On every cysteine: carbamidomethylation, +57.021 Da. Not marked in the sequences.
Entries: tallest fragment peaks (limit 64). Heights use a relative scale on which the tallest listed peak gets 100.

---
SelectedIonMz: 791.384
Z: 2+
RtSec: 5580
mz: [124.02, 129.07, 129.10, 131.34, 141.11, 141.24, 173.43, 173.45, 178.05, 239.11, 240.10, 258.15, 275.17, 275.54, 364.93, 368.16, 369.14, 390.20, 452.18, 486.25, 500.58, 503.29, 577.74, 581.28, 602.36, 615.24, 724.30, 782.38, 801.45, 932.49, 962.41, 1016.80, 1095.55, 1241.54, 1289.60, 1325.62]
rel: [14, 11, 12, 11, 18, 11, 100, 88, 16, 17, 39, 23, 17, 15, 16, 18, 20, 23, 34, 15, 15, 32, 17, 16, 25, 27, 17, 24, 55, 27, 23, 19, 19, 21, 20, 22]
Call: QQETYMAQVLDQK
Confidence: 99%
Could also be: -
PTMs: none
Calculated mass: 1580.7505 Da
Matched intensity: 46%
Observed mass: 1580.753 Da
Order not fixed by the main ion series: E3-T4, A7-Q8, Q12-K13
Assigned peaks: 129.10 (y1-H2O), 239.11 (b2-H2O), 240.10 (b2-NH3), 258.15 (y2-NH3), 275.17 (y2), 368.16 (b3-H2O), 369.14 (b3-NH3), 390.20 (y3), 503.29 (y4), 602.36 (y5), 782.38 (parent-H2O++), 801.45 (y7), 932.49 (y8), 962.41 (b8-H2O), 1095.55 (y9), 1289.60 (b11-H2O), 1325.62 (y11)

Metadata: Organism(s): Mus musculus. Sample conditions: material: testis lysate; treatment: SLX/SLXL1 antibody immunoprecipitation. Enzyme: trypsin. The peptide ions were fragmented by HCD.